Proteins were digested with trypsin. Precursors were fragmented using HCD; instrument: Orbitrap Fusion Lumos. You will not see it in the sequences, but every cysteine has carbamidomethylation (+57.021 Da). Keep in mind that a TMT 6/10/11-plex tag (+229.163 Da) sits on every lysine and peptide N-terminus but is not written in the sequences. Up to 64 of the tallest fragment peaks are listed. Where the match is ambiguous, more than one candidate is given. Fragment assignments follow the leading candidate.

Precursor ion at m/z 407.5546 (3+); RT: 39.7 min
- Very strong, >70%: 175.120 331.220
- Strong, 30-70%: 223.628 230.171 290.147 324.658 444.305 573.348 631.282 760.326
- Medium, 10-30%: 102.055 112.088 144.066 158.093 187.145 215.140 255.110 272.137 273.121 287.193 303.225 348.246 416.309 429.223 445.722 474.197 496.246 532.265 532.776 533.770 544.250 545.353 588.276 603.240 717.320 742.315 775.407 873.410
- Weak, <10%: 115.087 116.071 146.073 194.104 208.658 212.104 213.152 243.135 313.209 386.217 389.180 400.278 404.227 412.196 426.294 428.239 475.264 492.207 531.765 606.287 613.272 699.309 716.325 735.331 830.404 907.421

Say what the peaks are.
102.055	imm E
112.088	imm R-NH3
158.093	y1-NH3
175.120	y1
215.140	internal-IE-CO
223.628	y3++
230.171	tag ion
243.135	internal-IE
272.137	y2-H2O
273.121	y2-NH3
290.147	y2
303.225	a1
324.658	y5++
331.220	b1
389.180	y6++
416.309	a2
426.294	b2-H2O
428.239	y3-H2O
429.223	y3-NH3
444.305	b2
445.722	y7++
474.197	internal-SDRD
544.250	y4-NH3
545.353	a3
573.348	b3
631.282	y5-NH3
760.326	y6-NH3
775.407	b5
873.410	y7-NH3

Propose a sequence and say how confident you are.
TIESDRDR [secure]